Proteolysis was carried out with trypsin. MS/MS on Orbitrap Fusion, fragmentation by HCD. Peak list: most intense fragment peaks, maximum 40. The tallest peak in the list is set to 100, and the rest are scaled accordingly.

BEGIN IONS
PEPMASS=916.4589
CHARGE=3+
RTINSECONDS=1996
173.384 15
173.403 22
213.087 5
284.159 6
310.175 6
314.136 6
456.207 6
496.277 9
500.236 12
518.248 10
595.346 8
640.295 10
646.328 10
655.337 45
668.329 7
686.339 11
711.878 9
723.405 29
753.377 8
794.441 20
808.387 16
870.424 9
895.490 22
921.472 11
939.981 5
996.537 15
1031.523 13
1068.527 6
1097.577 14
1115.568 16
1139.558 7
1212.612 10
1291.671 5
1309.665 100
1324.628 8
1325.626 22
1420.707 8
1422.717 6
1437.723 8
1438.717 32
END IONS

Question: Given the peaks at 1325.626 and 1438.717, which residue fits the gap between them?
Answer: They sit 113.091 apart, and that matches leucine or isoleucine (L/I) (residue mass 113.084).

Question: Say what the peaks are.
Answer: 213.09 internal PD; 284.16 b3-18; 310.18 y2; 314.14 internal SQ(deam)P; 456.21 internal PTAAN(deam); 496.28 y4; 500.24 b5-18; 518.25 b5; 595.35 y5; 646.33 y13-18^2; 655.34 y13^2; 668.33 b7-18; 686.34 b7; 711.88 y14^2; 723.41 y7; 794.44 y8; 870.42 b9; 895.49 y9; 996.54 y10; 1031.52 y21^2; 1068.53 b11; 1097.58 y11; 1115.57 y23^2; 1139.56 b12; 1212.61 y12; 1309.67 y13; 1325.63 b14; 1420.71 b15-18; 1438.72 b15

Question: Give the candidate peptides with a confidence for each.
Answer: TSLSQ(deam)PAPSPTAAN(deam)LPDTTTAGAVSVYK
Match probability: 95%
Close rivals: none

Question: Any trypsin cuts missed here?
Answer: The peptide contains none.

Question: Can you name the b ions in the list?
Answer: b5, b7, b9, b11, b12, b14 and b15.